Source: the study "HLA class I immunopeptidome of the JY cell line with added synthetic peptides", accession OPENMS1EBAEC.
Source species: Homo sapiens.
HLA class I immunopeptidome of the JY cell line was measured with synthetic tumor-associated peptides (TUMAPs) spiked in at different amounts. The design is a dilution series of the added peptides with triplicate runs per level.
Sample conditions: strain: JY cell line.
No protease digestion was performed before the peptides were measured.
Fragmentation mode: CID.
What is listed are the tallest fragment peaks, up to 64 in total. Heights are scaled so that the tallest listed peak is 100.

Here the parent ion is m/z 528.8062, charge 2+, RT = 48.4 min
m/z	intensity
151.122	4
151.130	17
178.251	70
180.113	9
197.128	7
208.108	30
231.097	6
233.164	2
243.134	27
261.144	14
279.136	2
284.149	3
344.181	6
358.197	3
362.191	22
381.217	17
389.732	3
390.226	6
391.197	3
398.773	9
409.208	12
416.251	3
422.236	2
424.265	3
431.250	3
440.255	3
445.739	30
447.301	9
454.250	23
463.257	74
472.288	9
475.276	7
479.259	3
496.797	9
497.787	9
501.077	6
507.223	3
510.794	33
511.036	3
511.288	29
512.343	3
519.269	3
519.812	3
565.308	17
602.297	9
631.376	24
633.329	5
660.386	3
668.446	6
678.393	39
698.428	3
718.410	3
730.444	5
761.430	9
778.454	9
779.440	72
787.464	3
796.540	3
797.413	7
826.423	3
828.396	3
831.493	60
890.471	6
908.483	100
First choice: QPTVRITEL
Estimated confidence: secure, 99%
Modifications: none; Theoretical neutral mass: 1055.5975 Da; Observed mass: 1055.598 Da
Assignments: [(261.14, "y2"), (362.19, "y3"), (475.28, "y4"), (631.38, "y5"), (730.44, "y6"), (831.49, "y7"), (416.25, "y7(2+)"), (463.26, "b8(2+)"), (243.13, "y2-H2O"), (344.18, "y3-H2O"), (208.11, "b2-H2O"), (409.21, "b4-NH3"), (565.31, "b5-NH3"), (678.39, "b6-NH3"), (778.45, "b7-H2O"), (779.44, "b7-NH3"), (389.73, "b7-H2O(2+)"), (390.23, "b7-NH3(2+)"), (908.48, "b8-NH3"), (454.25, "b8-H2O(2+)"), (231.10, "TE internal")]